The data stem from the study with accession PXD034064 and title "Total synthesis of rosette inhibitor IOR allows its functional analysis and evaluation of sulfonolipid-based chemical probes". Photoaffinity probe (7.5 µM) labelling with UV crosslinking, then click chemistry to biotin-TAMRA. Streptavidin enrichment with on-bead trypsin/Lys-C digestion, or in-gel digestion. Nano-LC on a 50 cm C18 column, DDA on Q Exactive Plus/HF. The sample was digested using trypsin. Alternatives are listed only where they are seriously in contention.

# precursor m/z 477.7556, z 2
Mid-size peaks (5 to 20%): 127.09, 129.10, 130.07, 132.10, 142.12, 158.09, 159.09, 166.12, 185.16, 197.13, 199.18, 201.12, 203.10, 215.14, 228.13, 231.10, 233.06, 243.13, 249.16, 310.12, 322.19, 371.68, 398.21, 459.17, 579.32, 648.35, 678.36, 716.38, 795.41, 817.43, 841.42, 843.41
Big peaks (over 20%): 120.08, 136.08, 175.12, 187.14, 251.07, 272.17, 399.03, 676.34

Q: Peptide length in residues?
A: Peptide length = 7 residues.

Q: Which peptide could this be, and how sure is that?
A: LYRNEFL
Match confidence: highly likely
Not ruled out: IYRNEFL (less likely)

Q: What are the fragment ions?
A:
y1 132.10
y5 678.36
y6 841.42
b5 676.34
a2 249.16
a5 648.35
immonium F 120.08
immonium Y 136.08

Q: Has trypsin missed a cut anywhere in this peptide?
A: 1, located after R3.

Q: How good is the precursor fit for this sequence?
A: The error is -0.4 ppm relative to the theoretical m/z of 477.7558.